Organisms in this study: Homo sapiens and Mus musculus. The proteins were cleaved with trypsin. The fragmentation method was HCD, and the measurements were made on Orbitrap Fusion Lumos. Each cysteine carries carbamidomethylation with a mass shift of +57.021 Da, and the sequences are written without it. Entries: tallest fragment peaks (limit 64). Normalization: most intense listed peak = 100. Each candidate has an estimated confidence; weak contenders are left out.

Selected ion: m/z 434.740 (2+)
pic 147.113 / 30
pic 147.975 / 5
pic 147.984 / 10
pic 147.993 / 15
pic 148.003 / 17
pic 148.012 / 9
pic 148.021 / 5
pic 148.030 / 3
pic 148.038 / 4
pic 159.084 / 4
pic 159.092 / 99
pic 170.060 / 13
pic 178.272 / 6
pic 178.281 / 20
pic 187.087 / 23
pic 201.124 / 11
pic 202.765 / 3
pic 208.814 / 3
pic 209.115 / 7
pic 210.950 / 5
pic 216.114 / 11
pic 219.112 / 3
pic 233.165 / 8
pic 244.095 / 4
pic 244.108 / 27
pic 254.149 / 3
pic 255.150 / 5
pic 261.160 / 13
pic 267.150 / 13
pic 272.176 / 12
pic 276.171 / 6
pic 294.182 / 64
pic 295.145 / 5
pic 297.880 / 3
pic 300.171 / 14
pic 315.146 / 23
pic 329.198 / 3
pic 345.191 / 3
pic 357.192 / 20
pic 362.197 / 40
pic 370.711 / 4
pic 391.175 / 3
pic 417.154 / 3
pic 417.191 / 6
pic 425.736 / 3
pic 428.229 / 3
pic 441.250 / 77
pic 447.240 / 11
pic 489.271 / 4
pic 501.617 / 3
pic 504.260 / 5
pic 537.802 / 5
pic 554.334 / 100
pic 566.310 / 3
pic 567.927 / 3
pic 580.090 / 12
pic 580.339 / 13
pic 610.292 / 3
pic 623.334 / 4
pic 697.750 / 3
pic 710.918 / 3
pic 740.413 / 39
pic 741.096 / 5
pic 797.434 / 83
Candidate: AGWLFFK
ID confidence: almost certain
Could also be: none close
Theoretical neutral mass: 867.4643 Da
Matched intensity: 73%
Cleavages seen: 6 of 6
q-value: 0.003
Neutral mass: 867.465 Da
Order taken from the database: none
Peak annotations: 554.334 = y4+, 159.092 = imm W, 797.434 = y6+, 441.250 = y3+, 294.182 = y2+, 362.197 = y5-NH3++, 740.413 = y5+, 147.113 = y1+, 244.108 = internal GW, 315.146 = b3+, 357.192 = internal GWL, 300.171 = internal WL, 261.160 = internal LF, 267.150 = internal FF-CO, 272.176 = internal WL-CO, 216.114 = internal GW-CO, 447.240 = internal WLF, 233.165 = internal LF-CO, 276.171 = y2-H2O+, 504.260 = internal GWLF, 295.145 = internal FF, 370.711 = y5++, 428.229 = b4+, 425.736 = precursor-H2O++